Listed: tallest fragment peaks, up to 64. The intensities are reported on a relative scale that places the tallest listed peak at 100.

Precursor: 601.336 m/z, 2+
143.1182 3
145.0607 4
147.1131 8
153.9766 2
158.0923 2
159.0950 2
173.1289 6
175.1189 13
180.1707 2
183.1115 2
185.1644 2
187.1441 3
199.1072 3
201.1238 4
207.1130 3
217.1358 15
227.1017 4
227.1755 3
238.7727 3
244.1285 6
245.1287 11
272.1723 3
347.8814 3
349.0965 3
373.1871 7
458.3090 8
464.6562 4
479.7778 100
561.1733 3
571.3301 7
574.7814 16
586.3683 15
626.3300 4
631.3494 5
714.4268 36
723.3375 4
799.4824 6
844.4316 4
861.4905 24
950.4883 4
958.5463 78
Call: SGVPFQQGLIR 99%
Chemical formula: C54H88N16O15
Theoretical neutral mass: 1200.6615 Da
Matched intensity: 70%
Residues whose order the peaks leave open: S1-G2, G8-I10
Fragment assignments: 175.12 y1, 458.31 y4, 586.37 y5, 714.43 y6, 861.49 y7, 958.55 y8, 479.78 y8^2, 145.06 b2, 244.13 b3, 158.09 y1-NH3, 227.18 int(LI), 245.13 int(PF), 373.19 int(PFQ)

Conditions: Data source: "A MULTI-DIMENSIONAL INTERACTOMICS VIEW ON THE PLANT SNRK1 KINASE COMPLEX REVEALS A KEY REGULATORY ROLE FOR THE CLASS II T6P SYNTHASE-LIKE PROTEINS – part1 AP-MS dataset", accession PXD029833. Species: Arabidopsis thaliana. The proteins underwent trypsin digestion.